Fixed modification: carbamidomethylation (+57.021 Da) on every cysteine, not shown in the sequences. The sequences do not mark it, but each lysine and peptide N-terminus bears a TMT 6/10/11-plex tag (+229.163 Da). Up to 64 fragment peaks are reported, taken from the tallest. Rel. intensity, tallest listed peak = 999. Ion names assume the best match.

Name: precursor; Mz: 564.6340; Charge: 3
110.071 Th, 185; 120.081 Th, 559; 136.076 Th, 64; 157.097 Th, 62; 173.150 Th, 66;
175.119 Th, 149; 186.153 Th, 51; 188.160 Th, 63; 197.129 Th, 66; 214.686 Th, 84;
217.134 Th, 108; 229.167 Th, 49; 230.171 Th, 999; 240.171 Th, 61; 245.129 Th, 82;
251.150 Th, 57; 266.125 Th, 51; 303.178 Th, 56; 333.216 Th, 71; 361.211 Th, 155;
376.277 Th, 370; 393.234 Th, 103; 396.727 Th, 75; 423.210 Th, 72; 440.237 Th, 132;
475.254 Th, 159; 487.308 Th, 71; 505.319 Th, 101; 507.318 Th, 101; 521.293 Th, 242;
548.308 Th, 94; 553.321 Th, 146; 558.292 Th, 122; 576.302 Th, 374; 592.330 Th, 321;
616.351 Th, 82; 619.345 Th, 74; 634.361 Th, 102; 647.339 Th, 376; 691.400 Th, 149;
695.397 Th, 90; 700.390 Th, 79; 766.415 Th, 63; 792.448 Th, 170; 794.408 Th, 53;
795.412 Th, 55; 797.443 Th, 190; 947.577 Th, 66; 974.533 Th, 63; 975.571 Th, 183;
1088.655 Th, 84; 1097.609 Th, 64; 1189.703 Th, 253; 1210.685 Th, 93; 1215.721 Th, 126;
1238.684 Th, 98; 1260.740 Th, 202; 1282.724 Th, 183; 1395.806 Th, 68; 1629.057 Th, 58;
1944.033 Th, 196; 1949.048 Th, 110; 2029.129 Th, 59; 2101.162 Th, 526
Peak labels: 175.119 y1; 303.178 y2; 440.237 y3; 553.321 y4; 700.390 y5; 797.443 y6; 361.211 b1; 475.254 b2; 576.302 b3; 647.339 b4; 794.408 b5; 423.210 y3-NH3; 558.292 b3-H2O; 333.216 a1; 548.308 a3; 619.345 a4; 766.415 a5; 110.071 immonium H; 120.081 immonium F; 230.171 intact tag
What it could be:
- MNTAFTPFLHQR (99%)
PTMs: only the fixed ones | Error: -0.9 ppm | Matched intensity: 44% | Protein: Folliculin (FLCN, Q8NFG4) | Position in protein: 222-233 | Protein's organism: Homo sapiens | Order not fixed by the main ion series: none

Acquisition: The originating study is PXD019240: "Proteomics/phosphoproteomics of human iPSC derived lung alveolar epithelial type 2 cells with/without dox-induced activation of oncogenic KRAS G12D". The biological material was derived from Homo sapiens. Recorded for this sample: strain: iPSC line with NKX2-1 GFP and SFTPC tdTomato reporters; material: iPSC-derived alveolar epithelial type 2 cells; genotype: doxycycline-inducible KRAS G12D in AAVS1; extract: whole proteome; tmt mix: doxycycline vs vehicle. Proteins were cut into peptides with trypsin. Source instrument: Q Exactive HF-X. Charge deconvolution was applied to those fragments whose charge was readable.